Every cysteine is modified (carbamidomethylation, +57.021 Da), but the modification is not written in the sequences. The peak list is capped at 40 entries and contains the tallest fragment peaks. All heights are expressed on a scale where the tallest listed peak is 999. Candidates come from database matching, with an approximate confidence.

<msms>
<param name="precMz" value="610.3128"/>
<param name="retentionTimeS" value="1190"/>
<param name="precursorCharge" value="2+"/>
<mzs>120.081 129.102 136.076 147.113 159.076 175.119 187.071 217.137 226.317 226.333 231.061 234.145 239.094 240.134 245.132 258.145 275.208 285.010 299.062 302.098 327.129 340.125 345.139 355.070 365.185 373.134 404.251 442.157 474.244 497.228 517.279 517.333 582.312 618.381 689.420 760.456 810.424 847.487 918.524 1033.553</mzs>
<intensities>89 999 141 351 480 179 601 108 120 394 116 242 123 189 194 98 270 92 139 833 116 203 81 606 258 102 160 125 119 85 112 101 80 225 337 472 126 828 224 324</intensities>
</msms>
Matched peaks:
147.11 y1
275.21 y2
404.25 y3
517.33 y4
618.38 y5
689.42 y6
760.46 y7
847.49 y8
918.52 y9
1033.55 y10
517.28 y10++
187.07 b2
302.10 b3
373.13 b4
129.10 y1-H2O
442.16 b5-H2O
159.08 a2
345.14 a4
231.06 int DD
240.13 int EK-H2O
258.15 int EK
Best match: ADDASAATIEKK [near certain, 99%]
Error: +1.5 ppm
Cleavages seen: 10 of 11
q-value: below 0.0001
From protein: WW domain-binding protein 11 (Wbp11, Q5PQQ2)
Location: 546-557
Taxon: Rattus norvegicus

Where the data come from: This sample is of Rattus norvegicus origin. Recorded for this sample: strain: Brown Norway; material: visual cortex. Enzyme: trypsin. Spectrometer: Orbitrap Exploris 480.